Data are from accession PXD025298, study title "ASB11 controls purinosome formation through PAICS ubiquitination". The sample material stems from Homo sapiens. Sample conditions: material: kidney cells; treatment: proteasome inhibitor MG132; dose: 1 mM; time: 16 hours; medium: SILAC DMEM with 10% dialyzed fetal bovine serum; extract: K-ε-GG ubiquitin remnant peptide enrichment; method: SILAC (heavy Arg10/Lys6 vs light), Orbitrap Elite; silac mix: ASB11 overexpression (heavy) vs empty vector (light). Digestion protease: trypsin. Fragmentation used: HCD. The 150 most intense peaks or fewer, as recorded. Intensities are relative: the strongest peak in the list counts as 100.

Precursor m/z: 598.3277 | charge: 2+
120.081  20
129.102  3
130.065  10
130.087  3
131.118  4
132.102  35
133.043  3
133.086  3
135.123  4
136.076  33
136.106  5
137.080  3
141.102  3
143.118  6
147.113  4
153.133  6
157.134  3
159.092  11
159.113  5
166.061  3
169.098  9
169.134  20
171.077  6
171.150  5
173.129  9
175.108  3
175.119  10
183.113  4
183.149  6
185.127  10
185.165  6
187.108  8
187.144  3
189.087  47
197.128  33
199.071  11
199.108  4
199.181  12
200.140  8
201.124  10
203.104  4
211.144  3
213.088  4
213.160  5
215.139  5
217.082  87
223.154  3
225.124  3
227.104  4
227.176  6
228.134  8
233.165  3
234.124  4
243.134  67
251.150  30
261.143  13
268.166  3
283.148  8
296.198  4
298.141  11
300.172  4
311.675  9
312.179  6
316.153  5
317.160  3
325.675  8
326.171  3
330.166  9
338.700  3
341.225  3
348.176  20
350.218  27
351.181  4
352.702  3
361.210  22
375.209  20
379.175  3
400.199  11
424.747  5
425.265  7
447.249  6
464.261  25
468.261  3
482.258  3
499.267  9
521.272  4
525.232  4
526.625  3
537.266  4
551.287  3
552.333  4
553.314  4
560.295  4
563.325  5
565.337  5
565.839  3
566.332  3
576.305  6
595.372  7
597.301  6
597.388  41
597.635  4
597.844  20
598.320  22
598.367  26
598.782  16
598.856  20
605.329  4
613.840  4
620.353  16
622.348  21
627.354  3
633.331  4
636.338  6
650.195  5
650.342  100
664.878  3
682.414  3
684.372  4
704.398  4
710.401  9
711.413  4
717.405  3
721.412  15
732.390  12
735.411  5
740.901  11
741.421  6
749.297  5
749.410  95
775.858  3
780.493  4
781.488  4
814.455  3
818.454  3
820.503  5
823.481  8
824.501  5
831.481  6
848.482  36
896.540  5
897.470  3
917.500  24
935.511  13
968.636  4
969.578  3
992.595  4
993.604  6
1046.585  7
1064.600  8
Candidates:
#1 LHVNWVVSEL (prob. 0.99)
Mods: none | Formula: C56H86N14O15 | Error: +1.0 ppm | Explained intensity: 52% | Backbone bonds with an ion: 8 of 9 | Protein match: Cytoplasmic dynein 1 heavy chain 1 (DYNC1H1, Q14204) | Organism: Homo sapiens | Neutral mass: 1194.641 Da | Order not fixed by the main ion series: L1-H2
Assignments: y1 132.10, Imm-W 159.09, internal VS-CO 159.11, internal VS-H2O 169.10, internal VS 187.11, internal SE-CO 189.09, internal SE-H2O 199.07, internal SE 217.08, a2 223.15, y2-H2O 243.13, b2 251.15, y2 261.14, internal VSE-H2O 298.14, internal VSE 316.15, b5^2 325.68, b5^2 13C 326.17, y3-H2O 330.17, y3 348.18, b3 350.22, internal HVN 351.18, b6^2 375.21, internal VNW 400.20, b7^2 424.75, y4 447.25, b4 464.26, b8^2 468.26, internal VNWV 499.27, p^2 598.32, a5 622.35, b5 650.34, a6 721.41, y6 732.39, b6 749.41, b7 848.48, b8-H2O 917.50, b8 935.51